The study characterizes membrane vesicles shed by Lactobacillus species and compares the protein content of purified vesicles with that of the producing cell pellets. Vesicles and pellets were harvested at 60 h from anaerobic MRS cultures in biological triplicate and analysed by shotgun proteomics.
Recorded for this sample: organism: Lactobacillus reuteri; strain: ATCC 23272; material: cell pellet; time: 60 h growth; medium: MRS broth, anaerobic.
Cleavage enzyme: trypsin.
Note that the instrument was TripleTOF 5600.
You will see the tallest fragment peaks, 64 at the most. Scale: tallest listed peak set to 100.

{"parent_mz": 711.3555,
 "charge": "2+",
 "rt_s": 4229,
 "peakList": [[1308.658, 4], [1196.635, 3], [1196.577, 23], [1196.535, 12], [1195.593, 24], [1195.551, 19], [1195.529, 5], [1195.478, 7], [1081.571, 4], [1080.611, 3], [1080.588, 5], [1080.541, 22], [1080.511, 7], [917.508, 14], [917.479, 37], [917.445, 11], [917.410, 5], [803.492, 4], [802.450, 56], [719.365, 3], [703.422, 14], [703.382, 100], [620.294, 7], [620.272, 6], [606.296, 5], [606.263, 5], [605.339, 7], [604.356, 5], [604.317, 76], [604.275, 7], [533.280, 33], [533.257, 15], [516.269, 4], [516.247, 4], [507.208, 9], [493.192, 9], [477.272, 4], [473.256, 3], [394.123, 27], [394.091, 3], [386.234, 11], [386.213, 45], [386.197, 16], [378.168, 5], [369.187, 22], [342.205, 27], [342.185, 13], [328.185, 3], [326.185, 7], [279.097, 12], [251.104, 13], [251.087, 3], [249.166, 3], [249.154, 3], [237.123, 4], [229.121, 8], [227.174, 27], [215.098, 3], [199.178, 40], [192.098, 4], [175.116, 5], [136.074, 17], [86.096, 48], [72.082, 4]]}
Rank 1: LLDYDVVAFPGGR
Estimated probability: 0.99
Alternative assignments: none
Mods: none; Molecular formula: C66H100N16O19; Calculated mass: 1420.7351 Da; Precursor mass error: -27.1 ppm; Bond coverage: 10 of 12; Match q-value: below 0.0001; Organism: Limosilactobacillus reuteri; Precursor neutral mass: 1420.696 Da; Residues whose order the peaks leave open: P10-G12
Peak identities: 175.116 (y1) | 386.213 (y4) | 533.280 (y5) | 604.317 (y6) | 703.382 (y7) | 802.450 (y8) | 917.479 (y9) | 1080.541 (y10) | 1195.593 (y11) | 1308.658 (y12) | 227.174 (b2) | 342.205 (b3) | 620.294 (b5) | 719.365 (b6) | 369.187 (y4-NH3) | 516.247 (y5-NH3) | 199.178 (a2) | 215.098 (int DV) | 229.121 (int LD) | 251.104 (int DY-CO) | 279.097 (int DY) | 378.168 (int YDV) | 394.123 (int DYD) | 493.192 (int DYDV) | 507.208 (int LDYD) | 72.082 (Imm-V) | 86.096 (Imm-L/I) | 136.074 (Imm-Y) | 1196.577 (y11 iso1)